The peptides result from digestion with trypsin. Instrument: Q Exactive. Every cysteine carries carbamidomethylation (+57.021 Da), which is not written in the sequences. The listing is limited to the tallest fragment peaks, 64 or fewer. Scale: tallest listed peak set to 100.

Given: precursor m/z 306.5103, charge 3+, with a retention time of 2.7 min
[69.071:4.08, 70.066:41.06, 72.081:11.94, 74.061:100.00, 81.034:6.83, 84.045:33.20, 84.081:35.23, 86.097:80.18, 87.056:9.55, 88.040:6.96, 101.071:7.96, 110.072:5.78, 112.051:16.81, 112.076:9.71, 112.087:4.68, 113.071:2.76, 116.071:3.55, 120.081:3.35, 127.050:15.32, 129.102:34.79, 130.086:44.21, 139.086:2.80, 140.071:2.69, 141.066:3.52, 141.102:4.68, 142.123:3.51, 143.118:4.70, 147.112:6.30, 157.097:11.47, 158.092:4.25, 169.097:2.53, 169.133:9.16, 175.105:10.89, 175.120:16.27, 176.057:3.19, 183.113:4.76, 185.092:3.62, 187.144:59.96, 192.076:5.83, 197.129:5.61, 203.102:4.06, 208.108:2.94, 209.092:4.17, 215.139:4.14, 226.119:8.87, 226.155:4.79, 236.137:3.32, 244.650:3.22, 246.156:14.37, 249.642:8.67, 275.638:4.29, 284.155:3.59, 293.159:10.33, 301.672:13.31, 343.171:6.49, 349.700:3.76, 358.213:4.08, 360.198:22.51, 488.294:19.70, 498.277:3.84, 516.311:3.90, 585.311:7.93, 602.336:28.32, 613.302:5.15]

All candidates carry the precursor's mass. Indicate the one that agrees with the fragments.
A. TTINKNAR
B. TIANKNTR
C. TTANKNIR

A - TTINKNAR. Totals of matched b and y ions: 9 for A, 2 for B and 3 for C.

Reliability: 99%
Annotated peaks:
| m/z | ion |
|---|---|
| 175.12 | y1 |
| 246.16 | y2 |
| 360.20 | y3 |
| 488.29 | y4 |
| 244.65 | y4^2 |
| 602.34 | y5 |
| 301.67 | y5^2 |
| 358.21 | y6^2 |
| 203.10 | b2 |
| 158.09 | y1-NH3 |
| 343.17 | y3-NH3 |
| 236.14 | y4-NH3^2 |
| 585.31 | y5-NH3 |
| 293.16 | y5-NH3^2 |
| 349.70 | y6-NH3^2 |
| 185.09 | b2-H2O |
| 74.06 | a1 |
| 175.11 | a2 |
| 187.14 | int(TI-CO) |
| 197.13 | int(TI-H2O) |
| 215.14 | int(TI) |
| 84.08 | immonium K-NH3 |
| 86.10 | immonium L/I |
| 87.06 | immonium N |
| 112.09 | immonium R-NH3 |